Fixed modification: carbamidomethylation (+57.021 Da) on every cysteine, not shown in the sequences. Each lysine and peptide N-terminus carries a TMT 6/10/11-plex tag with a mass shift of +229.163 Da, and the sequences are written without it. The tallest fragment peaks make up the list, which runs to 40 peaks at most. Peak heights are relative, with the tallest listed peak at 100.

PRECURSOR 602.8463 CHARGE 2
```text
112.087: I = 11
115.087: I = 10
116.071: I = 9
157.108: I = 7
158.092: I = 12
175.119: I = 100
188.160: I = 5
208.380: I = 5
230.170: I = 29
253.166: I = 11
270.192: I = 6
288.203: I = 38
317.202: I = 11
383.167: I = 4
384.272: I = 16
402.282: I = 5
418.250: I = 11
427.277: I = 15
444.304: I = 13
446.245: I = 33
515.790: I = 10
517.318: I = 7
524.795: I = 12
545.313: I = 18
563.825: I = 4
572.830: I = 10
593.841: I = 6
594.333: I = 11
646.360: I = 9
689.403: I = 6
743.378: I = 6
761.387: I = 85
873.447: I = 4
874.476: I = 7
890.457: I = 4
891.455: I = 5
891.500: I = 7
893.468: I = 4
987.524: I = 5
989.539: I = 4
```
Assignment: SEVTDLRR
Reliability: 0.99
Modifications: only the fixed ones
Bonds covered: 7 of 7
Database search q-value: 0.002
Neutral mass: 1203.678 Da
Fragment ions:
ion	m/z
y1	175.119
b5	761.387
b2	446.245
tag ion	230.170
b3	545.313
y3-NH3	427.277
y3	444.304
y1-NH3	158.092
imm R-NH3	112.087
b1	317.202
a2	418.250
p-NH3++	594.333
b7++	515.790
b4	646.360
b6	874.476
y1-H2O	157.108
a3	517.318
b5-H2O	743.378
int. LR	270.192
p-H2O++	593.841

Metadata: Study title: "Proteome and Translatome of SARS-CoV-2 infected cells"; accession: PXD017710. Species sampled: Homo sapiens. Sample details: run type: fraction series; material: cells; fraction: 2. Proteins were digested with trypsin. Peptides were fragmented with HCD and the spectra were recorded on Q Exactive HF.